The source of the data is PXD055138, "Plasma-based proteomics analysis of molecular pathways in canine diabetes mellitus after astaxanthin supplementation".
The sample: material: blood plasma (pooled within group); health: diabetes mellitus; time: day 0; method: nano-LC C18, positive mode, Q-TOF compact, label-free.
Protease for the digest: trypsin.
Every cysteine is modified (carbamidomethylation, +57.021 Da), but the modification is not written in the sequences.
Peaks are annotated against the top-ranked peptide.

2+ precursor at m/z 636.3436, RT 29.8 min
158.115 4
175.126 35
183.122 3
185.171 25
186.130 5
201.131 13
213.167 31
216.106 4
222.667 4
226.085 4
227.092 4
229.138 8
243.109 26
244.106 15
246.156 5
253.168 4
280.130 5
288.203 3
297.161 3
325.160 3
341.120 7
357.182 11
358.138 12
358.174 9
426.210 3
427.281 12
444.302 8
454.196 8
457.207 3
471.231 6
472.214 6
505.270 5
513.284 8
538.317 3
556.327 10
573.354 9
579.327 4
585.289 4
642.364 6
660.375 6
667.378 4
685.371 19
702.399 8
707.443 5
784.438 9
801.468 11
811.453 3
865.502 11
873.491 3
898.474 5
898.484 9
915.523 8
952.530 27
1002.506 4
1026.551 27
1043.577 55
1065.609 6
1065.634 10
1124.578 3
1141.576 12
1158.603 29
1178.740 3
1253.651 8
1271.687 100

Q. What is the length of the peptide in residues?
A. 10 residues in total.

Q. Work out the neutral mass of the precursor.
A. 1270.673 Da, from (m/z − 1.00728) × 2.

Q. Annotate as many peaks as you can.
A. 573.354 -> y4; 702.399 -> y5; 801.468 -> y6; 915.523 -> y7; 1043.577 -> y8; 1158.603 -> y9; 357.182 -> b3; 471.231 -> b4; 427.281 -> y3-NH3; 556.327 -> y4-NH3; 685.371 -> y5-NH3; 784.438 -> y6-NH3; 898.484 -> y7-NH3; 1026.551 -> y8-NH3; 513.284 -> y8-H2O++; 1141.576 -> y9-NH3; 454.196 -> b4-NH3; 1271.687 -> precursor; 358.138 -> DQN internal; 457.207 -> DQNV internal; 472.214 -> NVEE internal

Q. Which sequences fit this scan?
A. IDQNVEELRR
Reliability: almost certain, 99%

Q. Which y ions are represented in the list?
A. y4, y5, y6, y7, y8 and y9.

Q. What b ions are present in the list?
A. b3 and b4.